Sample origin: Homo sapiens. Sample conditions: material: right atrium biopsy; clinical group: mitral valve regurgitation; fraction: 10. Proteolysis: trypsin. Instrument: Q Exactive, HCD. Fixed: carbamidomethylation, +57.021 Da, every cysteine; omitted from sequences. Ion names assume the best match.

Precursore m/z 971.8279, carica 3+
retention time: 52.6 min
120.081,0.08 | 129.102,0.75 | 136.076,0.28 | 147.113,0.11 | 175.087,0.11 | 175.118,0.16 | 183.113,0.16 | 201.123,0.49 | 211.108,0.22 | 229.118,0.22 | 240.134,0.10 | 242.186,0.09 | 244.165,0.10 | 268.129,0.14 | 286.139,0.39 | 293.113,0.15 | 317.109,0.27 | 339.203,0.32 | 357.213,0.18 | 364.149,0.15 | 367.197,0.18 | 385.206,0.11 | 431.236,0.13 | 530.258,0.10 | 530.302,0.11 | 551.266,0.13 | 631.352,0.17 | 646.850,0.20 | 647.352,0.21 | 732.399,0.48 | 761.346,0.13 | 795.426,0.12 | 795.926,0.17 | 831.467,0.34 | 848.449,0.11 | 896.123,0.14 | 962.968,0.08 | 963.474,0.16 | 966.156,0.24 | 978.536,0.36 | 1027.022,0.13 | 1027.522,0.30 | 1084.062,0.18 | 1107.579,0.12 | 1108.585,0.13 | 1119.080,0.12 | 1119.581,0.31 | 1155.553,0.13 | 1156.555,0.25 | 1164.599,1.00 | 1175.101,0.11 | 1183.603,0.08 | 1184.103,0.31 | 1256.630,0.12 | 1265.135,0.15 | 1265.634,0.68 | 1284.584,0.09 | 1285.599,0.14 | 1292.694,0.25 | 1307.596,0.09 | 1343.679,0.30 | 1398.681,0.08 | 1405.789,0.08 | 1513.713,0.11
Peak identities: y1 at 175.118, y3 at 431.236, y4 at 530.302, y5 at 631.352, y6 at 732.399, y7 at 831.467, y8 at 978.536, y9 at 1107.579, y10 at 1164.599, y11 at 1292.694, y11²⁺ at 646.850, y12 at 1405.789, y16²⁺ at 962.968, y17²⁺ at 1027.022, y19²⁺ at 1119.080, y20²⁺ at 1183.603, y21²⁺ at 1265.135, b2 at 229.118, b3 at 286.139, b4 at 385.206, y13-H2O²⁺ at 795.426, y21-NH3²⁺ at 1256.630, b2-H2O at 211.108, b3-H2O at 268.129, b4-H2O at 367.197, b5-H2O at 530.258, a2 at 201.123, a4 at 357.213, precursor-NH3³⁺ at 966.156, internal LK at 242.186, internal YE at 293.113, internal YEA at 364.149, immonium F at 120.081, immonium Y at 136.076, y11²⁺ isotope at 647.352, y13-H2O²⁺ isotope at 795.926, y16²⁺ isotope at 963.474, y17²⁺ isotope at 1027.522, y9 isotope at 1108.585
Matches:
1) EVGVYEALKDDSW(ox)LKGEFVTTVQQR - 70%
Observed mass: 2912.462 Da